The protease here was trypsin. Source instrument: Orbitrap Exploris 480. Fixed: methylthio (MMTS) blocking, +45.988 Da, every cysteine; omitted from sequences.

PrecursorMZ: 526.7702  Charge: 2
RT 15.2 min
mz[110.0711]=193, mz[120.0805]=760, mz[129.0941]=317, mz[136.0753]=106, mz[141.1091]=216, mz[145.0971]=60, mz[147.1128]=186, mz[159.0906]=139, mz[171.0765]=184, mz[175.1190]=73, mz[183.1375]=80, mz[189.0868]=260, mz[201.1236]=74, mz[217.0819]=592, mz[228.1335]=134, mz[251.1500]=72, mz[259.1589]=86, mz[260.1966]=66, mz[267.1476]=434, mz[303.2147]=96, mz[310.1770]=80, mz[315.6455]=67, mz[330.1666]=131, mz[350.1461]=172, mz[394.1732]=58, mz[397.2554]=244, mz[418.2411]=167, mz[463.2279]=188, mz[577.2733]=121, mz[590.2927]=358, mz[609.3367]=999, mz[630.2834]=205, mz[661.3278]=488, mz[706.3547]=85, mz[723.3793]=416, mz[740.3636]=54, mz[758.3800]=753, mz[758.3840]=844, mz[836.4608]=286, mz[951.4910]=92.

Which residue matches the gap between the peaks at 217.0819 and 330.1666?
Peak-to-peak difference 113.0847; matches leucine or isoleucine (L/I), residue mass 113.0841.

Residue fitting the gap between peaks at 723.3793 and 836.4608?
Between the peaks lies a gap of 113.0815, matching leucine or isoleucine (L/I), for which the residue mass is 113.0841.

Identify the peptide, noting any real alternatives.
{"TDLNPDHLK": "99%"}

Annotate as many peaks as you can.
H immonium (110.0711), y1 (147.1128), a2 (189.0868), b2 (217.0819), y2 (260.1966), b3 (330.1666), int PDH (350.1461), y3 (397.2554), int PDHL (463.2279), y5 (609.3367), y6-NH3 (706.3547), y6 (723.3793), y7 (836.4608), y8 (951.4910)

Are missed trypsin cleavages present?
It has none.

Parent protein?
creatine kinase (CKB, A0AAD8CGR3, Acipenser oxyrinchus), residues 108 to 116.